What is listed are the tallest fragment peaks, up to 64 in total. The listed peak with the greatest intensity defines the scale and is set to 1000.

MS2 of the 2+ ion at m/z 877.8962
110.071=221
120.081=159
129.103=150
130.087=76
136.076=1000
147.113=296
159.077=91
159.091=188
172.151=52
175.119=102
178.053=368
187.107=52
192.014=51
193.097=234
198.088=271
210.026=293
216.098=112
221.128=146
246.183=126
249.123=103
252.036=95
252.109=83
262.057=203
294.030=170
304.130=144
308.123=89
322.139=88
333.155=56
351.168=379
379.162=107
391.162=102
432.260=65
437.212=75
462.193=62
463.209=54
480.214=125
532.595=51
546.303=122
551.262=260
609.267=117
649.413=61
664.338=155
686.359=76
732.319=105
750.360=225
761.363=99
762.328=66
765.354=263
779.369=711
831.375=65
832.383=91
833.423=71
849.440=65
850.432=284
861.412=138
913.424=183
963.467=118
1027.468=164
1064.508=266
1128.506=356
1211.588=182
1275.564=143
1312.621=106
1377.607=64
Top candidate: ASGYTFTSYAMN(+0.98)WVR
Match confidence: 80%
Could also be: other (prob. 20%)
Observed mass: 1753.778 Da
Peak labels:
110.071=221 "?"
120.081=159 "imm(F)"
129.103=150 "?"
130.087=76 "?"
136.076=1000 "imm(Y)"
147.113=296 "?"
159.077=91 "b2"
159.091=188 "imm(W)"
172.151=52 "?"
175.119=102 "y1"
178.053=368 "?"
187.107=52 "?"
192.014=51 "?"
193.097=234 "?"
198.088=271 "b3-H2O"
210.026=293 "?"
216.098=112 "b3"
221.128=146 "?"
246.183=126 "?"
249.123=103 "?"
252.036=95 "?"
252.109=83 "?"
262.057=203 "?"
294.030=170 "?"
304.130=144 "internal-GYT-H2O"
308.123=89 "internal-SGY"
322.139=88 "internal-GYT"
333.155=56 "?"
351.168=379 "a4"
379.162=107 "b4"
391.162=102 "?"
432.260=65 "?"
437.212=75 "?"
462.193=62 "b5-H2O"
463.209=54 "?"
480.214=125 "b5"
532.595=51 "?"
546.303=122 "?"
551.262=260 "?"
609.267=117 "b6-H2O"
649.413=61 "?"
664.338=155 "?"
686.359=76 "?"
732.319=105 "?"
750.360=225 "?"
761.363=99 "?"
762.328=66 "?"
765.354=263 "?"
779.369=711 "?"
831.375=65 "?"
832.383=91 "?"
833.423=71 "?"
849.440=65 "?"
850.432=284 "?"
861.412=138 "?"
913.424=183 "?"
963.467=118 "?"
1027.468=164 "y8"
1064.508=266 "?"
1128.506=356 "y9"
1211.588=182 "?"
1275.564=143 "?"
1312.621=106 "?"
1377.607=64 "?"

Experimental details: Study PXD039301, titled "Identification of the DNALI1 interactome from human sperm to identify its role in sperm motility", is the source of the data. The sample was taken from Homo sapiens. Protein cleavage by trypsin. Acquisition was done on Orbitrap Fusion. Fragments with a clear isotope pattern were recalculated as singly charged ions.